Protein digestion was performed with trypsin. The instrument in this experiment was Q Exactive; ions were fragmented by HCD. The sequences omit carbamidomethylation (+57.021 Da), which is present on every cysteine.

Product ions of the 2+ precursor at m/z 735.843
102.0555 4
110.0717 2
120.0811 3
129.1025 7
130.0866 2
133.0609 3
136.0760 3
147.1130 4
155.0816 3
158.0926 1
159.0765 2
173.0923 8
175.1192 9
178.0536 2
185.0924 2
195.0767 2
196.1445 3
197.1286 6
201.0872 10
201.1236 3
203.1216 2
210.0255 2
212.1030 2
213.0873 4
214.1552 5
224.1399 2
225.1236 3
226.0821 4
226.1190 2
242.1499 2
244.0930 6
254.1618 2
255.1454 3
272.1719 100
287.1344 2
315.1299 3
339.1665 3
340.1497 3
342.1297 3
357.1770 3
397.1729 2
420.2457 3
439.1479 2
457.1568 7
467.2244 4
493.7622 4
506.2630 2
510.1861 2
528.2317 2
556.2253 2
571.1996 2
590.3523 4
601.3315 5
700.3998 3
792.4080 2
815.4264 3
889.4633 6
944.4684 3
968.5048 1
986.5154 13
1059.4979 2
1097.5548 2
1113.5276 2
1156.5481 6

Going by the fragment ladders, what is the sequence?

Precursor at m/z 735.843 and 2+, hence neutral mass 1469.671 Da.

The y series goes from the C-terminus, and its starting value is water plus a proton (19.018):
y1 175.1192: +156.1014 = R
y2 272.1719: +97.0527 = P
y? 601.3315: +329.1596 = residues left unassigned
y? 700.3998: +99.0683 = V
y? 815.4264: +115.0266 = D
y? 944.4684: +129.0420 = E
y? 1059.4979: +115.0295 = D
y? 1156.5481: +97.0502 = P
Mass difference, last y ion to MH+: 314.13 = possibly Q + W (order not shown)

b series, N-terminal end first, starting from the mass of a proton (1.007):
b2 201.0872: +200.0799 = possibly A + E (order not shown)
b3 315.1299: +114.0427 = N

That gives [200.0799]NPDEDV[329.1596]PR; these steps do not settle the rest.

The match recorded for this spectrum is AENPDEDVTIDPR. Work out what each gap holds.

200.0799: AE, 200.080 by calculation
329.1596: TID, 329.159 by calculation
Calculated mass 1469.663 Da; observed 1469.671 Da.

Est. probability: 99%
Fragment ions: y1 at 175.1192; y2 at 272.1719; y5 at 601.3315; y6 at 700.3998; y7 at 815.4264; y8 at 944.4684; y9 at 1059.4979; y10 at 1156.5481; b2 at 201.0872; b3 at 315.1299; y1-NH3 at 158.0926; y2-H2O at 254.1618; y2-NH3 at 255.1454; b5-NH3 at 510.1861; a2 at 173.0923; a3 at 287.1344; int PD-CO at 185.0924; int VT at 201.1236; int NP at 212.1030; int PD at 213.0873; int EN-H2O at 226.0821; int EN at 244.0930; int PDE at 342.1297; int PDED at 457.1568; int PDEDV at 556.2253; immonium E at 102.0555